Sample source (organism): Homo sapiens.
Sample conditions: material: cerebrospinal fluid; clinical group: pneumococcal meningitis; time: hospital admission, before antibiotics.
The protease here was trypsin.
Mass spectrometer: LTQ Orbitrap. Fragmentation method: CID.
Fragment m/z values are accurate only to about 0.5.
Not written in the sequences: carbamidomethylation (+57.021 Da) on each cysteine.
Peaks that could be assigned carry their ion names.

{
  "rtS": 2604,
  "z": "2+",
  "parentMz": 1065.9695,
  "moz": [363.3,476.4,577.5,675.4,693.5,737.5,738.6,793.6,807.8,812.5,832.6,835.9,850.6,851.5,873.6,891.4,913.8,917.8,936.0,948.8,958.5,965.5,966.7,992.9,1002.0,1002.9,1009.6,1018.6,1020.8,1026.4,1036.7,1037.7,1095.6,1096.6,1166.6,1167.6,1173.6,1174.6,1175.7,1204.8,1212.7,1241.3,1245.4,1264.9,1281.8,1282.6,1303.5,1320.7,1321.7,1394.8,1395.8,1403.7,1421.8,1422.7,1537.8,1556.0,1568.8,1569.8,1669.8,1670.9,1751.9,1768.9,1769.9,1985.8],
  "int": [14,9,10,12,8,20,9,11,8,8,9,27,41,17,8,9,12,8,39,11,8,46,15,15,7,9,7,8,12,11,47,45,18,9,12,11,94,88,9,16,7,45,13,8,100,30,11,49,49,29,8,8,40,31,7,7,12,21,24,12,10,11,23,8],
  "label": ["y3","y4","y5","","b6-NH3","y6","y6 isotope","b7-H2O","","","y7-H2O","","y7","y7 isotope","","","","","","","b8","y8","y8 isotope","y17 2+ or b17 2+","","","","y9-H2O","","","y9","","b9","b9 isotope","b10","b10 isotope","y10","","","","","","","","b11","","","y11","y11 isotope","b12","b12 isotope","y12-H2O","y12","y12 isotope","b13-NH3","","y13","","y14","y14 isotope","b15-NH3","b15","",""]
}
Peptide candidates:
* FNAETFTFHADICTLSEK [0.99]
Modified residues: only the fixed ones; Formula: C95H139N23O31S; Error: -22.7 ppm; Explained intensity: 61%; Cleavages seen: 12 of 17; Taxon: Homo sapiens; Precursor neutral mass: 2129.924 Da; Peptide ends: one end was not made by the enzyme